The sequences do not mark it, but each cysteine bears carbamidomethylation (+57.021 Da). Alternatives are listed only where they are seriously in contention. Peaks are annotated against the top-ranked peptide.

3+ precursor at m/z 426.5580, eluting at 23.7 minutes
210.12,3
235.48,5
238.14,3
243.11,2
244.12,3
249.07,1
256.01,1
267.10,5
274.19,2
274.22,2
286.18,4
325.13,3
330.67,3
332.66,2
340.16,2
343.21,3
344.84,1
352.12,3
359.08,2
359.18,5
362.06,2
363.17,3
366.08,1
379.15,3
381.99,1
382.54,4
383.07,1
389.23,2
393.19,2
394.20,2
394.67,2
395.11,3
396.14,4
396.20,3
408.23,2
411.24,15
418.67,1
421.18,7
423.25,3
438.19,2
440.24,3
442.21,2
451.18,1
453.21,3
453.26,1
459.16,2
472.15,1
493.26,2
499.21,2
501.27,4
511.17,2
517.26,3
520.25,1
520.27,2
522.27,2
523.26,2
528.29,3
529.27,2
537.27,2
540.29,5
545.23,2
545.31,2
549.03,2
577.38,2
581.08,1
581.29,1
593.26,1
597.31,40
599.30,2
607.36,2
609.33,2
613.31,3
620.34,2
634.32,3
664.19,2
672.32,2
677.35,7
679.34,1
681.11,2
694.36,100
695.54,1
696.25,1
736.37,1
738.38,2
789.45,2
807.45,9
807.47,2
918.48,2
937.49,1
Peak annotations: b3 at 243.11 | y2 at 274.19 | y3 at 411.24 | b5-H2O at 453.21 | int(PGEHV) at 520.25 | y4-NH3 at 523.26 | y4 at 540.29 | y5 at 597.31 | y6 at 694.36 | b8 at 738.38 | y7-H2O at 789.45 | y7 at 807.45 | y8-H2O at 918.48
Top candidate: GGQVELPGEHVR
Certainty: secure, 99%
Modified residues: none | Precursor mass error: -0.2 ppm | Share of listed intensity explained: 50% | Cleavages seen: 7 of 11 | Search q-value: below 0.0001 | From protein: Flagellar biosynthesis protein FlhA (flhA, Q03845) | Location: 450-461 | Precursor neutral mass: 1276.652 Da | Order not shown by the fragments: G1-Q3, V4-E5, V11-R12

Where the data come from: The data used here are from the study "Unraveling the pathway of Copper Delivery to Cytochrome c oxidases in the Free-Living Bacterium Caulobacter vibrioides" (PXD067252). The sample comes from Caulobacter vibrioides NA1000. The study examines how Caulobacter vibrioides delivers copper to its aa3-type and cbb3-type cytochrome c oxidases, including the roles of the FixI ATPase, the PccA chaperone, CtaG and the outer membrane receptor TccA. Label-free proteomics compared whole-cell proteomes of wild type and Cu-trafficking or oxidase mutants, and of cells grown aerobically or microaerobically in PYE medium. Conditions of this sample: strain: NA1000; material: whole cells. The peptides result from digestion with trypsin. Recorded on timsTOF Pro.